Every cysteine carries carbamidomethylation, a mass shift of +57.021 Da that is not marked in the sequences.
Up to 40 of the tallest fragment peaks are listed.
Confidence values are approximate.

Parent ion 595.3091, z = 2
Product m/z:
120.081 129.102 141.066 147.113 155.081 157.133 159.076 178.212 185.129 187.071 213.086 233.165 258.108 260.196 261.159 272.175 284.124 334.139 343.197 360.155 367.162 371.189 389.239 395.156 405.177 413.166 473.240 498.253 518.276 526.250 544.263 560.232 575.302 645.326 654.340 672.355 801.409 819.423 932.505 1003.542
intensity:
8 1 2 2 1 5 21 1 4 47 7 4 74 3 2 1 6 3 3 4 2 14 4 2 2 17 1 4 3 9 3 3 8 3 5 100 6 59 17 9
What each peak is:
ion	m/z
y1	147.113
y2	260.196
y3	389.239
y4	518.276
y5	575.302
y6	672.355
y7	819.423
y8	932.505
y9	1003.542
b2	187.071
b3	258.108
b4	371.189
y1-H2O	129.102
y6-H2O	654.340
y7-H2O	801.409
a2	159.076
a4	343.197
PG internal	155.081
AL-CO internal	157.133
AL internal	185.129
LF-CO internal	233.165
LF internal	261.159
PGE internal	284.124
PGEE internal	413.166
PGEEL internal	526.250
imm(F)	120.081
Peptide: DAALFPGEELK
Chance of being right: 99%
Other possibilities: none
Modifications: none | Formula: C54H84N12O18 | Theoretical neutral mass: 1188.6027 Da | Bond coverage: 9 of 10 | Precursor neutral mass: 1188.604 Da | Residues the ladder does not order: D1-A2

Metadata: The peptides come from proteins digested with trypsin. Data were collected on Orbitrap Fusion Lumos.